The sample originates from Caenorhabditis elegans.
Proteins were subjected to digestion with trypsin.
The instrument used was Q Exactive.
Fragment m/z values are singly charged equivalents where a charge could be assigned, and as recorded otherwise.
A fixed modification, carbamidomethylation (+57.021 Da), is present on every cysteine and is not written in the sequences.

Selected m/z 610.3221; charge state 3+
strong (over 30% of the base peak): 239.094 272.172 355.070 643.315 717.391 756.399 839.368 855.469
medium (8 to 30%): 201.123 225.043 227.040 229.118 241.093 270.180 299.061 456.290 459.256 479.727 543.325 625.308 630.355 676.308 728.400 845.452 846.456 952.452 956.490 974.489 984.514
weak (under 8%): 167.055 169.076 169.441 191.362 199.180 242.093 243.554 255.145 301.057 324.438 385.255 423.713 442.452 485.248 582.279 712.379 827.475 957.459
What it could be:
* RNVDGTIVEQSSSAIPR (99%)
Modifications: none; Molecular formula: C75H129N25O28; Protein's organism: Caenorhabditis elegans; Precursor neutral mass: 1827.944 Da
Labelled peaks: {"201.123": "internal VE-CO", "229.118": "internal VE", "255.145": "y2-NH3", "272.172": "y2", "385.255": "y3", "456.290": "y4", "485.248": "b4", "543.325": "y5", "625.308": "b6-H2O", "630.355": "y6", "643.315": "b6", "717.391": "y7", "728.400": "a7", "756.399": "b7", "827.475": "a8", "845.452": "y8", "855.469": "b8", "956.490": "y9-H2O", "957.459": "y9-NH3", "974.489": "y9", "984.514": "b9"}